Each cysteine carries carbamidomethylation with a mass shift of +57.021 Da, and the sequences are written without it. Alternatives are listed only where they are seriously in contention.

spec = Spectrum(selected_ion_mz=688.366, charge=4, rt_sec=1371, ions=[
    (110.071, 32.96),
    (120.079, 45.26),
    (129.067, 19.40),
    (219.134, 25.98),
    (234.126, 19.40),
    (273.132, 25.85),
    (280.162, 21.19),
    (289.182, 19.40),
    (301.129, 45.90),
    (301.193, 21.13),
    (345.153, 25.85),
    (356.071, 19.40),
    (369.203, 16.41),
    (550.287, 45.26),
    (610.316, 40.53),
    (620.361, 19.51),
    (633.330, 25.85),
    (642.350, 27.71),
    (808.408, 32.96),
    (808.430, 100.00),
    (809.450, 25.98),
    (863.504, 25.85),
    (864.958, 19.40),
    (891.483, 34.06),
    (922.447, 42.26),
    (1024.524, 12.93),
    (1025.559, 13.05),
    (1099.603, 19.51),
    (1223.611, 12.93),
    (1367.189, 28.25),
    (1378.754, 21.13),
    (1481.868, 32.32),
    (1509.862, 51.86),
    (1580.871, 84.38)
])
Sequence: HYIGGLLHHAPSLLAFTNPTVNSYK - highly likely
Modifications: none | Molecular formula: C128H192N34O34 | Monoisotopic mass: 2749.4340 Da | Intensity explained: 58% | Order not shown by the fragments: H1-Y2, I3-H8, H9-A10, P11-L14, F16-T17, P19-T20, V21-K25
Fragment ions: 110.071 = imm H, 120.079 = imm F, 273.132 = a2, 301.129 = b2, 550.287 = b10(2+), 610.316 = y5, 633.330 = b12-H2O(2+), 808.430 = y7, 891.483 = b8, 922.447 = y8, 1223.611 = y11-H2O, 1378.754 = b13-H2O, 1509.862 = b14, 1580.871 = b15

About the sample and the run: Sample details: organism: Mycobacterium bovis BCG; medium: Sauton medium; extract: SDS-PAGE gel band, in-gel trypsin digest. Digestion was done with trypsin. Instrument of acquisition: TripleTOF 5600.